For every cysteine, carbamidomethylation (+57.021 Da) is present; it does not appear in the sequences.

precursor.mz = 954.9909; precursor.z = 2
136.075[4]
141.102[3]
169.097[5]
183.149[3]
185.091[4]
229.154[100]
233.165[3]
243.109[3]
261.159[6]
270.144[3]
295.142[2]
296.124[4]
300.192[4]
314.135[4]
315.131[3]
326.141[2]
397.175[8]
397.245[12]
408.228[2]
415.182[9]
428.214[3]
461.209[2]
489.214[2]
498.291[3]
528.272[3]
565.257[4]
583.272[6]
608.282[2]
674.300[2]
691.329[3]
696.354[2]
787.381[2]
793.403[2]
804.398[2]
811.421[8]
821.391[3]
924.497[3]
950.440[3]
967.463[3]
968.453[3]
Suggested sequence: IFFANQTYLPSETPAPL
ID confidence: 0.99
Mods: none
Chemical formula: C91H133N19O26
Calculated mass: 1907.9669 Da
Mass error: +0.2 ppm
Explained intensity: 82%
Cleavages seen: 8 of 16
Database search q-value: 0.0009
Observed mass: 1907.967 Da
Peptide ends: one end was not made by the enzyme
Stretches of unproven order: I1-F2, A4-Y8, P10-E12, P16-L17
Annotation:
  229.154 y2
  397.245 y4
  415.182 PSET internal
  811.421 y8
  583.272 PSETPA internal
  261.159 b2
  169.097 PA internal
  314.135 PSE internal
  136.075 immonium Y
  185.091 PS internal
  300.192 y3
  296.124 PSE-H2O internal
  968.453 b8-NH3
  141.102 PA-CO internal
  233.165 a2
  924.497 y9
  243.109 NQ internal
  498.291 y5
  967.463 b8-H2O
  270.144 TPA internal
  696.354 y7-H2O
  793.403 y8-H2O
  804.398 b7-H2O
  408.228 b3
  295.142 FF internal

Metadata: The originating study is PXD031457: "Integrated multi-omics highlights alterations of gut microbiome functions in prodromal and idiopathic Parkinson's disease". Recorded for this sample: organism: human gut metagenome; material: feces. Protease: trypsin. Spectrometer: Q Exactive HF.